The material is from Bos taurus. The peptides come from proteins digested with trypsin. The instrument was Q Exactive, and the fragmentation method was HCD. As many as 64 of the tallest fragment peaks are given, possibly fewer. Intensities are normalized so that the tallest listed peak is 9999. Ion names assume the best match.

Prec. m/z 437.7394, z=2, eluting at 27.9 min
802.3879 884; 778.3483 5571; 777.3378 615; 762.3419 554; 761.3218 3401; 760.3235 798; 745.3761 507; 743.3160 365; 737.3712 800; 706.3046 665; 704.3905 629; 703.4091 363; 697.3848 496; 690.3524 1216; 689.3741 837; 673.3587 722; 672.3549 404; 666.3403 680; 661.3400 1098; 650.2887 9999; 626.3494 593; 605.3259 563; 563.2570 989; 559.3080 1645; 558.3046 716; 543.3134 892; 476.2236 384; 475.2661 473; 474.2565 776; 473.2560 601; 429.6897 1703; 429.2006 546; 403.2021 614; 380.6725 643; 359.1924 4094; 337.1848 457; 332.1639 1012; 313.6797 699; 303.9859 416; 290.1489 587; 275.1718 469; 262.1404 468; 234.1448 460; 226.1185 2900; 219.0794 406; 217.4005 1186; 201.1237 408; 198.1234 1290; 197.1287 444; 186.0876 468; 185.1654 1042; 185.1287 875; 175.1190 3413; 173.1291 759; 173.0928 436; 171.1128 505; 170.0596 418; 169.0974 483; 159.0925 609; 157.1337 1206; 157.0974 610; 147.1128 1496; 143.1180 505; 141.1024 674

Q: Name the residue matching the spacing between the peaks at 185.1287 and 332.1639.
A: It works out to 147.0352, which fits methionine (M) with oxidation (residue mass 147.0354).

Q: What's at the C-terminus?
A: K, lysine.

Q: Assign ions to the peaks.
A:
147.1128	y1
262.1404	y2
359.1924	y3
543.3134	y5
690.3524	y6
185.1287	b2
332.1639	b3
403.2021	b4
626.3494	y6-CH4SO
697.3848	y7-CH4SO
157.1337	a2

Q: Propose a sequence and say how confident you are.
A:
1. LAM[Oxidation]AIPDK (high)

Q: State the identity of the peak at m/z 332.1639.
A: The signal at m/z 332.1639 is annotated b3: the first 3 residues (LAM), charge 1+.

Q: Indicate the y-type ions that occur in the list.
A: y1, y2, y3, y5 and y6.

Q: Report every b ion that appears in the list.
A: b2, b3 and b4.

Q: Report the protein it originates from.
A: 1,4-alpha-glucan-branching enzyme (GBE1, A0A3Q1MPG8), residues 438 to 445; the same sequence is also encoded elsewhere (other genes: 1).